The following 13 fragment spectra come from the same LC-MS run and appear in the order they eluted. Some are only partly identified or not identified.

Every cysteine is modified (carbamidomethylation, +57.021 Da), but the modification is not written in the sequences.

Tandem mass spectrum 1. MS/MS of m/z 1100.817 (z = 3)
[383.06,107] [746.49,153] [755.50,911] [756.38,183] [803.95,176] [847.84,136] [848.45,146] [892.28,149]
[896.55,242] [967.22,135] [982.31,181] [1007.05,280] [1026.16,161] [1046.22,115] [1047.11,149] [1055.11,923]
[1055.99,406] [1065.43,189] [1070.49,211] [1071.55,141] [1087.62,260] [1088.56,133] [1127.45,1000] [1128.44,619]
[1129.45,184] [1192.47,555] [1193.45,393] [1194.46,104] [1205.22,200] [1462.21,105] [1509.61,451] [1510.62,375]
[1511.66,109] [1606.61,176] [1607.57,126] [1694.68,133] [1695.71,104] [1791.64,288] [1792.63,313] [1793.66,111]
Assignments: 1127.45 y12+, 1055.11 y22++, 755.50 y16++, 1128.44 y12+ iso1, 1192.47 b14+, 1509.61 y16+, 1193.45 b14+ iso1, 1510.62 y16+ iso1, 1792.63 b20+ iso1, 1791.64 b20+, 1007.05 y32+++, 1087.62 b24++, 896.55 b20++ or y19-H2O++, 1070.49 y11+, 1205.22 y25++, 1606.61 b18+, 803.95 b18++ or y25+++, 746.49 b17++, 892.28 b11+, 1071.55 y11+ iso1, 847.84 y18++, 1694.68 y18+, 1607.57 b18+ iso1, 1462.21 b33-H2O++, 1695.71 y18+ iso1
Best hit: GPAGPP(+15.99)GGP(+15.99)GDKGDP(+15.99)GEDGQP(+15.99)GPDGP(+15.99)P(+15.99)GPAGTTGQR
Certainty: 0.15
Alternatives: GPAGPP(+15.99)GGP(+15.99)GDKGDP(+15.99)GEDGQP(+15.99)GPDGPP(+15.99)GP(+15.99)AGTTGQR (prob. 0.15)

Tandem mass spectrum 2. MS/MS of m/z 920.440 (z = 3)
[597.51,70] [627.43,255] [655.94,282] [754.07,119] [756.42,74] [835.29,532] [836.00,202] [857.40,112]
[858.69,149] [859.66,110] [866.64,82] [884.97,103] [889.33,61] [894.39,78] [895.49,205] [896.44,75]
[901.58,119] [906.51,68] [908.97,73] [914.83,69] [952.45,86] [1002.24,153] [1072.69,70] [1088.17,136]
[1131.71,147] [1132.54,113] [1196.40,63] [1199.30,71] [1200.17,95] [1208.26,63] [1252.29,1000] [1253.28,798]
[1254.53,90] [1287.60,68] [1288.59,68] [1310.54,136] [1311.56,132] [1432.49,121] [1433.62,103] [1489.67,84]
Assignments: 1252.29 y27++, 835.29 y27+++, 655.94 y14++, 627.43 y13++, 895.49 b20++ or y19++, 1002.24 y21++ or b22++, 858.69 y28+++ or b19-NH3++, 1131.71 y24++, 1088.17 y23++, 1310.54 y14+, 1311.56 y14+ iso1, 754.07 b17++, 857.40 y9+, 866.64 b19++, 756.42 y8+, 1287.60 y28++, 1208.26 b27++
Best hit: QGAP(+15.99)GASGDRGPP(+15.99)GP(+15.99)VGP(+15.99)P(+15.99)GLTGPAGEP(+15.99)GR
Certainty: 0.20
Alternatives: QGAP(+15.99)GASGDRGP(+15.99)P(+15.99)GPVGP(+15.99)P(+15.99)GLTGPAGEP(+15.99)GR (prob. 0.15)

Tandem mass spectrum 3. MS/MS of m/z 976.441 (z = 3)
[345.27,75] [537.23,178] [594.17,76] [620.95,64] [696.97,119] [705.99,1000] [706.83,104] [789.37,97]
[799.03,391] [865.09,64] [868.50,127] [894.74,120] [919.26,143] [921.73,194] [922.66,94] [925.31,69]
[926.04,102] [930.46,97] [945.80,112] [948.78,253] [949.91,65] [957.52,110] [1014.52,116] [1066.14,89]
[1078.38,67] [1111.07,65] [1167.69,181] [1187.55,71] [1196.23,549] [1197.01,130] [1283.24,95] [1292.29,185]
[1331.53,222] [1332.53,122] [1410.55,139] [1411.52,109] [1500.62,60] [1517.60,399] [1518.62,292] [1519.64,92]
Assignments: 705.99 y15++, 1196.23 y26++, 1517.60 b17+, 799.03 y17++, 1518.62 b17+ iso1, 1331.53 b15+, 1292.29 b29++, 1167.69 y25++, 537.23 b6+, 1410.55 y15+, 1332.53 b15+ iso1, 1014.52 y11+, 957.52 b21++ or y10+, 1411.52 y15+ iso1, 789.37 y8+, 1283.24 b29-H2O++, 594.17 b7+, 345.27 y3+, 925.31 y20++, 1078.38 b12+, 1111.07 y24++, 620.95 y13++, 1500.62 b17-NH3+
Best hit: GPP(+15.99)GP(+15.99)VGP(+15.99)P(+15.99)GSNGPVGEP(+15.99)GPEGPAGNDGTP(+15.99)GR
Certainty: 0.20
Alternatives: GP(+15.99)P(+15.99)GPVGP(+15.99)P(+15.99)GSNGPVGEP(+15.99)GPEGPAGNDGTP(+15.99)GR (prob. 0.20)

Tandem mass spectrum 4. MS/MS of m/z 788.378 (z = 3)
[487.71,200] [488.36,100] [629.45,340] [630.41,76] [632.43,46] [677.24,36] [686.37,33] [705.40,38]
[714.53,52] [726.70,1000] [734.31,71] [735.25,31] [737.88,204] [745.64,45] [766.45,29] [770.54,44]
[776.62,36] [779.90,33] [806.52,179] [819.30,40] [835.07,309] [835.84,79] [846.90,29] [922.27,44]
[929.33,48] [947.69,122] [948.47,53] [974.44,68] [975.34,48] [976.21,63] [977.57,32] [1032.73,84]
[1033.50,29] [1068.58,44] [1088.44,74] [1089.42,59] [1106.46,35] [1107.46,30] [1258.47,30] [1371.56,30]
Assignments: 726.70 y22+++, 629.45 y12++, 835.07 y17++, 487.71 y9++, 806.52 y16++, 947.69 y19++, 1032.73 y21++, 734.31 b8-H2O+, 974.44 y9+, 714.53 y14++, 1106.46 b12+, 1107.46 b12+ iso1
Best hit: EGP(+15.99)P(+15.99)GPQGPSGLP(+15.99)GIP(+15.99)GEEGKEGR
Certainty: 0.35

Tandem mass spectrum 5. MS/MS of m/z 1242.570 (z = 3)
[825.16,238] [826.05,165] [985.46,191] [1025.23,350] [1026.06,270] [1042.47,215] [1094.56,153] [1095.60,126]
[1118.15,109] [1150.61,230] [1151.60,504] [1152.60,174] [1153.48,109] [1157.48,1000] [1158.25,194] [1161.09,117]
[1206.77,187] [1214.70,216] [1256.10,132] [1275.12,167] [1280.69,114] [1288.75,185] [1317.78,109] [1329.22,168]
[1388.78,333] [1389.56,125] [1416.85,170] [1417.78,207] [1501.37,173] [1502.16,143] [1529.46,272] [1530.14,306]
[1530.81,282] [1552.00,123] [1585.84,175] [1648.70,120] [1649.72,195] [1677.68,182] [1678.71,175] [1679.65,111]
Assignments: 1025.23 y22++, 1530.81 b17-H2O+, 1529.46 y33++, 825.16 y18++, 1150.61 y12+, 1649.72 y35++ or a18+, 1288.75 b28++, 1677.68 b18+, 1678.71 b18+ iso1, 1416.85 y30++, 1275.12 y27++, 1648.70 y18+ or b36++, 1118.15 y24++
Best hit: AGEP(+15.99)GLQGPAGP(+15.99)P(+15.99)GEKGEP(+15.99)GDDGPSGAEGPP(+15.99)GPQGLAGQR
Certainty: 0.25
Alternatives: AGEP(+15.99)GLQGP(+15.99)AGPP(+15.99)GEKGEP(+15.99)GDDGPSGAEGPP(+15.99)GPQGLAGQR (prob. 0.10)

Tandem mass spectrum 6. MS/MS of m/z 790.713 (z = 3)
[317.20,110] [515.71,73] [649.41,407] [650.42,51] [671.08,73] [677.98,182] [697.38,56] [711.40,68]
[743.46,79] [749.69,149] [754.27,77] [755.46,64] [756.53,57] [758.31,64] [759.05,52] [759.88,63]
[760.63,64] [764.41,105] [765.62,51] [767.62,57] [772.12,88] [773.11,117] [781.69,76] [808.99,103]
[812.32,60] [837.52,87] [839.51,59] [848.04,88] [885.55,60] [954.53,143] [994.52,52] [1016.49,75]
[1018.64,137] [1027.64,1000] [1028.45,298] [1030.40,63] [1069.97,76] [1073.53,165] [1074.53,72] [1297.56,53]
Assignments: 1027.64 b21++, 649.41 y13++, 677.98 y14++, 1073.53 b11+, 1018.64 b21-H2O++, 317.20 y3+, 808.99 y16++, 837.52 y17++, 743.46 y15++, 754.27 b8+, 1016.49 b10+, 515.71 y10++, 671.08 b14++, 1074.53 b11+ iso1, 1030.40 y10+, 812.32 b17++, 885.55 b9+, 697.38 b7+, 1297.56 y13+
Best hit: REALGAVGMMGPP(+15.99)GP(+15.99)P(+15.99)GPP(+15.99)GYP(+15.99)GK
Certainty: 0.25
Alternatives: REALGAVGMMGPP(+15.99)GPP(+15.99)GP(+15.99)P(+15.99)GYP(+15.99)GK (prob. 0.10)

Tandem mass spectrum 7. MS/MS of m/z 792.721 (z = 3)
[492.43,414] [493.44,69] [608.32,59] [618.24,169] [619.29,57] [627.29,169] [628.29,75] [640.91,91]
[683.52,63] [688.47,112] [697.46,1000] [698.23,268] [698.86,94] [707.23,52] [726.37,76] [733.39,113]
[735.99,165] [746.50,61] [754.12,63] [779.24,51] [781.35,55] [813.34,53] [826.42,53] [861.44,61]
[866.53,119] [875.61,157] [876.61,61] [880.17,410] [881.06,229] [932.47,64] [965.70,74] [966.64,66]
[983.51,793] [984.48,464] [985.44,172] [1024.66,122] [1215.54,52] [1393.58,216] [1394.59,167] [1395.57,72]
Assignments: 697.46 b15++, 983.51 y10+, 984.48 y10+ iso1, 492.43 y10++, 1393.58 b15+, 627.29 y6+, 1394.59 b15+ iso1, 875.61 b19++, 1024.66 b22++, 866.53 b19-H2O++, 688.47 b15-H2O++, 640.91 b14++, 726.37 y7+, 628.29 y6+ iso1, 746.50 y16++, 813.34 y8+
Best hit: DGEKGDP(+15.99)GP(+15.99)P(+15.99)GPAGLP(+15.99)GSVGLQGPR
Certainty: 0.15
Alternatives: DGEKGDP(+15.99)GPP(+15.99)GP(+15.99)AGLP(+15.99)GSVGLQGPR (prob. 0.15)

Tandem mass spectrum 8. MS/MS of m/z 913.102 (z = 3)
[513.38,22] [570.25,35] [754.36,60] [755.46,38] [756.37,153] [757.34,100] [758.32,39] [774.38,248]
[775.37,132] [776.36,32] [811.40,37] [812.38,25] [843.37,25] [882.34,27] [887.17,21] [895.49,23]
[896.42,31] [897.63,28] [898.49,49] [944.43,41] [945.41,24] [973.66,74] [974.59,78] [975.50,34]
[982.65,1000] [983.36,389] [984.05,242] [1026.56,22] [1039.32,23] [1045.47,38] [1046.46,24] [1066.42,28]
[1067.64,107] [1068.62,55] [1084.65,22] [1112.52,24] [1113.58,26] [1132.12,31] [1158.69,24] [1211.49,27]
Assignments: 982.65 y22++, 983.36 b22-H2O++, 774.38 b8+, 756.37 b8-H2O+, 775.37 b8+ iso1, 1067.64 y24++, 754.36 y8+, 898.49 y10+, 944.43 b10+, 755.46 y8+ iso1, 811.40 y9+, 570.25 y6+, 1211.49 b13+, 812.38 y9+ iso1, 945.41 b10+ iso1, 1026.56 y12+, 513.38 y5+, 1084.65 b24++
Best hit: GFTGLQGLP(+15.99)GPP(+15.99)GP(+15.99)SGDQGASGP(+15.99)AGPSGPR
Certainty: 0.20
Alternatives: GFTGLQGLP(+15.99)GP(+15.99)P(+15.99)GPSGDQGASGP(+15.99)AGPSGPR (prob. 0.15)

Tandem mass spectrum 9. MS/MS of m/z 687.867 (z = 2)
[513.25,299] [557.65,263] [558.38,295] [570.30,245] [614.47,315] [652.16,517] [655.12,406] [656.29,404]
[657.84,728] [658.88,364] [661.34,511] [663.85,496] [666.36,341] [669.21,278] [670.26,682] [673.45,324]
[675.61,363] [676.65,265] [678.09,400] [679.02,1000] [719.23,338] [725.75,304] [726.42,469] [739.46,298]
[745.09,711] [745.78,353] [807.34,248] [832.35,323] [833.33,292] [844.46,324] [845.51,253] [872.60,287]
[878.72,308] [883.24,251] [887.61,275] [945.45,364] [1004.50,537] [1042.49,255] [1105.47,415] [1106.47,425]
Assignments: 679.02 precursor-H2O++, 945.45 y9+, 719.23 y7+, 832.35 y8+, 1042.49 b11+
Best hit: GATSILIDEAAASR
Certainty: 0.55

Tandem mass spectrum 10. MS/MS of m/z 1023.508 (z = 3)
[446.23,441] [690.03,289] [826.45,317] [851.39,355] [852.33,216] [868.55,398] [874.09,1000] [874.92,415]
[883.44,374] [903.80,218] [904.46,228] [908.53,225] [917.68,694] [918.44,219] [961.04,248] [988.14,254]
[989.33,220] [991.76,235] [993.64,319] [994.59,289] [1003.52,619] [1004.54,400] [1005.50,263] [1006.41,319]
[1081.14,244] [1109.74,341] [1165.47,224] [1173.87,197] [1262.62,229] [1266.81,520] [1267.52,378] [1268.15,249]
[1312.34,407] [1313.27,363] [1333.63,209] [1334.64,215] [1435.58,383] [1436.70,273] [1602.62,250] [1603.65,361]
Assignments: 1003.52 b11-H2O+, 1266.81 y27++, 1004.54 b11-H2O+ iso1, 868.55 y18++, 1435.58 y15+, 883.44 y9+, 851.39 b9+, 1109.74 y24++, 826.45 y8+, 690.03 y14++, 1436.70 y15+ iso1, 1081.14 y23++, 1262.62 b14+, 908.53 b10+, 903.80 y19++, 852.33 b9+ iso1, 1334.64 b15+ iso1, 1333.63 b15+, 1173.87 y25++
Best hit: GIP(+15.99)GPVGEQGLP(+15.99)GAAGQDGPP(+15.99)GPMGP(+15.99)P(+15.99)GLP(+15.99)GLK
Certainty: 0.30

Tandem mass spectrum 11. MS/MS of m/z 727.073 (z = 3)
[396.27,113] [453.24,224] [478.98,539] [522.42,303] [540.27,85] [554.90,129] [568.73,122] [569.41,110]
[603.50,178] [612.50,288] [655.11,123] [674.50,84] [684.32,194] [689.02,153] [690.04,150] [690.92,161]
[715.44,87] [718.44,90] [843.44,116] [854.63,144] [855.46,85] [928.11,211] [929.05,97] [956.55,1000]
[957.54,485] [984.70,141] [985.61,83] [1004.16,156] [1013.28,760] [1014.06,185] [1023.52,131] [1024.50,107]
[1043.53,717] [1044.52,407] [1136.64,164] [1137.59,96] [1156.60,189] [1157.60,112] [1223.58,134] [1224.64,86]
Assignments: 956.55 y9+, 1013.28 y20++, 1043.53 y10+, 478.98 y9++, 957.54 y9+ iso1, 1044.52 y10+ iso1, 522.42 y10++, 612.50 b13++, 453.24 b5+, 928.11 y18++, 1156.60 y11+, 603.50 b13-H2O++, 1136.64 b12+, 1004.16 y20-H2O++, 1223.58 b13+, 1023.52 b11+, 568.73 b12++, 843.44 y8+, 1157.60 y11+ iso1, 1024.50 b11+ iso1, 1137.59 b12+ iso1, 718.44 b8-H2O+, 1224.64 b13+ iso1, 540.27 y5-H2O+
Best hit: GPP(+15.99)GKP(+15.99)GLSSLLSP(+15.99)GDINLLAK
Certainty: 0.40

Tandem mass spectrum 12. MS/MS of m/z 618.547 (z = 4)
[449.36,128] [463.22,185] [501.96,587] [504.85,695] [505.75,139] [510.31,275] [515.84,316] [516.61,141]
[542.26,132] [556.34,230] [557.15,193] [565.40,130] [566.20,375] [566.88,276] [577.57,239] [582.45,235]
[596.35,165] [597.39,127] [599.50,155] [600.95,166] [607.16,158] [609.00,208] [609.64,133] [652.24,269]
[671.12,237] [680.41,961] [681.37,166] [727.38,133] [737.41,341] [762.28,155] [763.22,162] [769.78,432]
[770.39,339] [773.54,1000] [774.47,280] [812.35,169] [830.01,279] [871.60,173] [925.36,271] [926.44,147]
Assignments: 773.54 y12++, 680.41 y11++, 501.96 y8++, 769.78 y19+++, 566.20 y9++, 737.41 y18+++, 515.84 y12+++, 830.01 y13++, 925.36 b8+, 652.24 y4+, 556.34 b9++, 463.22 b8++, 812.35 b7+, 763.22 b13++, 926.44 b8+ iso1
Best hit: YPGDHELLWEVEGVGHWYQR with an M+1 precursor
Certainty: 0.90
Monoisotopic mass: 2469.1502 Da
Matched intensity: 53%
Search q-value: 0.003
Source protein: Soluble lamin-associated protein of 75 kDa (FAM169A, Q9Y6X4)
Residues the ladder does not order: G3-L7, E10-V11, V14-H16, W17-R20

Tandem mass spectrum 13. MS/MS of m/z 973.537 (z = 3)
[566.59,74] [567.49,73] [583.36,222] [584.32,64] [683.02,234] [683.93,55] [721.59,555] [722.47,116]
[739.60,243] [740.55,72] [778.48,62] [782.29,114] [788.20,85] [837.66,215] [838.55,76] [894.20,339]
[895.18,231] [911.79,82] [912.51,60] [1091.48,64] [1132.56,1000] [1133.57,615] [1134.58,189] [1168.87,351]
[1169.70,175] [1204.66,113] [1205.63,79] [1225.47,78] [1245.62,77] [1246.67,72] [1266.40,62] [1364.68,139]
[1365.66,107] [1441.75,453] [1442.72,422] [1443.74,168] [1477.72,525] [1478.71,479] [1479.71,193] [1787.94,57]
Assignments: 1132.56 y10+, 1133.57 y10+ iso1, 721.59 y13++, 1477.72 b13+, 1478.71 b13+ iso1, 1441.75 y13+, 1442.72 y13+ iso1, 1168.87 y21++, 894.20 b16++, 739.60 b13++, 683.02 b12++, 583.36 b5+, 837.66 b15++, 1364.68 b12+, 1365.66 b12+ iso1, 788.20 b14++, 1225.47 y22++, 1245.62 y11+, 1246.67 y11+ iso1, 584.32 b5+ iso1
Best hit: QDLILPENQLEALPVLPSGIEFLDVR
Certainty: 0.90
Monoisotopic mass: 2917.5801 Da
Matched intensity: 75%
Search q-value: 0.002
Source protein: Opticin (OPTC, Q9UBM4)
Residues the ladder does not order: Q1-I4, P6-A12, P17-R26

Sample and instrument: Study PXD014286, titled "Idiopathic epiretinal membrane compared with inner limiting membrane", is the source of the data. The sample analysed here came from Homo sapiens. Membranes lysed in SDC/DTT/TEAB, filter-aided digestion with trypsin, SDC removed by ethyl acetate extraction; label-free nLC-MS/MS on Orbitrap Fusion with 50 cm C18 column, 60 min gradient, ion-trap CID MS2. Sample details: material: epiretinal membrane; clinical group: idiopathic epiretinal membrane. The protein sample was treated with trypsin for digestion. Instrument: Orbitrap Fusion; fragmentation: CID. Fragment m/z values are accurate only to about 0.5.